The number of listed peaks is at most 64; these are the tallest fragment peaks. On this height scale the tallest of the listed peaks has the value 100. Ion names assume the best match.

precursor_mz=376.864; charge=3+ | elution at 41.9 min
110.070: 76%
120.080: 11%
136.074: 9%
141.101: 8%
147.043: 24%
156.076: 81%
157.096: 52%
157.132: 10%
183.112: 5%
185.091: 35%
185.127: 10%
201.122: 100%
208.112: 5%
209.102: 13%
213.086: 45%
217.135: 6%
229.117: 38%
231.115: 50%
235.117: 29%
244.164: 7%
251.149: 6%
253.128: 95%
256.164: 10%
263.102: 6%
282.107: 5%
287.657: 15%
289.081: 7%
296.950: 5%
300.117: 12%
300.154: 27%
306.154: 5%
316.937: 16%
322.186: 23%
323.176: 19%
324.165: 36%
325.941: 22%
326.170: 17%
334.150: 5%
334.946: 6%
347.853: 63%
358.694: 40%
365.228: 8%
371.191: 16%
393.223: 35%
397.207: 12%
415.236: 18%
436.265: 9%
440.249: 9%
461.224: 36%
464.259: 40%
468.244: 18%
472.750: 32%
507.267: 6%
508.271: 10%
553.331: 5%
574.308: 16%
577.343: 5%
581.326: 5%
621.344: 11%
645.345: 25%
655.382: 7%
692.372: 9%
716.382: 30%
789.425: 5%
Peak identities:
110.070  imm H
156.076  y(1)
157.096  a(2)
157.132  int LA-CO
185.091  b(2)
185.127  int LA
201.122  int DL-CO
209.102  int HA
213.086  int PD
229.117  int DL
231.115  y(4)²⁺
235.117  y(2)-H2O
251.149  int LH
253.128  y(2)
256.164  int LAA
282.107  b(3)-H2O
287.657  y(5)²⁺
300.117  b(3)
300.154  int DLA
306.154  y(3)-H2O
322.186  int ALH
323.176  y(6)²⁺
324.165  y(3)
326.170  int PDL
347.853  y(10)³⁺
358.694  y(7)²⁺
371.191  precursor-NH3³⁺
393.223  int AALH
397.207  int PDLA
415.236  y(8)²⁺
461.224  y(4)
468.244  int PDLAA
472.750  y(9)²⁺
574.308  y(5)
581.326  int PDLAAL
645.345  y(6)
716.382  y(7)
Candidate sequences:
1. SPDLAALHAPH [confident]
Modifications: none
Share of listed intensity explained: 81%
Bonds covered: 10 of 10
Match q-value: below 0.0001
Precursor neutral mass: 1127.570 Da
Peptide ends: one end was not made by the enzyme
Residues whose order the peaks leave open: none

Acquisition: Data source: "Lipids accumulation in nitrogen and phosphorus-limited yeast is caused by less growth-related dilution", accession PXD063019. Species in the dataset: Yarrowia lipolytica and Rhodotorula toruloides. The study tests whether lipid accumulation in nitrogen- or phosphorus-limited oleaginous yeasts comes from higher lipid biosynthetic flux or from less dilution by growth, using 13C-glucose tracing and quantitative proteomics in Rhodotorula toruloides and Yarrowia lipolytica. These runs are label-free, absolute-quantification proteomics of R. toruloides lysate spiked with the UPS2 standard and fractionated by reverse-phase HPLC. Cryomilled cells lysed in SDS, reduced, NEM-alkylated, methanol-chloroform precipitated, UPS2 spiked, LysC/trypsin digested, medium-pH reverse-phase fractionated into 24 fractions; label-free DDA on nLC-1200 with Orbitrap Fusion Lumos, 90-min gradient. Experimental condition: strain: IFO0880; material: cells; method: label-free data-dependent acquisition, Orbitrap Fusion Lumos. Peptides were produced with trypsin as the protease. Fragmented using HCD.